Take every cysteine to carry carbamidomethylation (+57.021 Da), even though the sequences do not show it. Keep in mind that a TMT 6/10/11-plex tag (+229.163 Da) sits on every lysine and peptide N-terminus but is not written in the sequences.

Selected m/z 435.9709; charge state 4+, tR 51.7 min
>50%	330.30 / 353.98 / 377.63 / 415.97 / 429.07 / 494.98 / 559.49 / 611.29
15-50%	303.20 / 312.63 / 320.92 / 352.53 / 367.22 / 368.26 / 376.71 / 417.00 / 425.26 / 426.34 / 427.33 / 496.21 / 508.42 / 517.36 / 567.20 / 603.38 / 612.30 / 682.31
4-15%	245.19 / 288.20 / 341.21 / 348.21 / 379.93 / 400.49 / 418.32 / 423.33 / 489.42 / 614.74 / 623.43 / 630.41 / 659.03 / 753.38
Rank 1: HEQGAVHAADAYSR
ID confidence: firm
Formula: C71[13C]4H114N23[15N]O24
Calculated mass: 1739.8542 Da
Precursor mass error: +0.1 ppm
Intensity explained: 47%
Stretches of unproven order: E2-Q3, D10-A11, Y12-R14
Peak assignments:
- y3, 425.26
- y5, 611.29
- y6, 682.31
- y7, 753.38
- y11(2+), 559.49
- b1, 367.22
- b3(2+), 312.63
- b4(2+), 341.21
- b5(2+), 376.71
- b6(2+), 426.34
- b7(2+), 494.98
- b11(2+), 659.03
- y7(2+) or b9(3+), 377.63
- y12(3+) or b10(3+), 415.97
- y12(2+) or b10(2+), 623.43
- y5+i, 612.30

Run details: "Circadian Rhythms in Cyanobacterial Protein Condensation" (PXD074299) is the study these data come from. The biological source of the sample is Synechococcus elongatus PCC 7942 = FACHB-805. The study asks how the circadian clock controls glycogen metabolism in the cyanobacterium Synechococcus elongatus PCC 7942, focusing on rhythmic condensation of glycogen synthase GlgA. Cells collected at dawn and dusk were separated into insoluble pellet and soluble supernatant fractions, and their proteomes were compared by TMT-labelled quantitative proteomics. Sample details: strain: PCC 7942; time: dawn; extract: soluble supernatant fraction. Enzyme used for proteolysis: trypsin. MS/MS on Orbitrap Fusion Lumos, fragmentation by CID. Expect fragment mass errors of up to 0.5 m/z.